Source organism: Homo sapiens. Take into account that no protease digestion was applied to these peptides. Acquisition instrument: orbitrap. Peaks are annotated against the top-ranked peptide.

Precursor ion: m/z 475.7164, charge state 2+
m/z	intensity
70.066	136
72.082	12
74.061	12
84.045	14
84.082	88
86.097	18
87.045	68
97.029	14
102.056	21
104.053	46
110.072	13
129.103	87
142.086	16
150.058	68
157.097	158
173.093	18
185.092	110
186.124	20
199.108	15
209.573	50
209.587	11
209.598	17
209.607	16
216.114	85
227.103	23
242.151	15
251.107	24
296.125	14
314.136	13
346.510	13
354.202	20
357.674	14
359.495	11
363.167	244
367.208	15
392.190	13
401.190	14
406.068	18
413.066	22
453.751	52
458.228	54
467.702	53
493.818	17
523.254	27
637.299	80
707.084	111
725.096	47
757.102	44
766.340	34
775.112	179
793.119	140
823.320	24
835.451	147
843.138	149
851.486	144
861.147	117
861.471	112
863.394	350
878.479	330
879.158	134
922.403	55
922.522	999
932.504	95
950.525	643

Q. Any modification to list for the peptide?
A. None to report.

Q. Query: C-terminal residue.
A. M (methionine).

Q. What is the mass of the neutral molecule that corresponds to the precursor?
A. First m/z − 1.00728, then × 2: 949.418 Da.

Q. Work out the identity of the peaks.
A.
150.058 y1
251.107 y2
523.254 y5
637.299 y6
766.340 y7
863.394 y8
185.092 b2
314.136 b3
401.190 b8^2
296.125 b3-H2O
392.190 b8-H2O^2
157.097 a2
70.066 Imm-P
74.061 Imm-T
84.045 Imm-E-H2O
84.082 Imm-K-NH3
102.056 Imm-E
104.053 Imm-M

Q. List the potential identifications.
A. SPENGKSTM (confidence 0.99)

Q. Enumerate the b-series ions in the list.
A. b2, b3 and b8.

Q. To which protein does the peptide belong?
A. Myeloid cell nuclear differentiation antigen (MNDA, P41218), residues 227 to 235.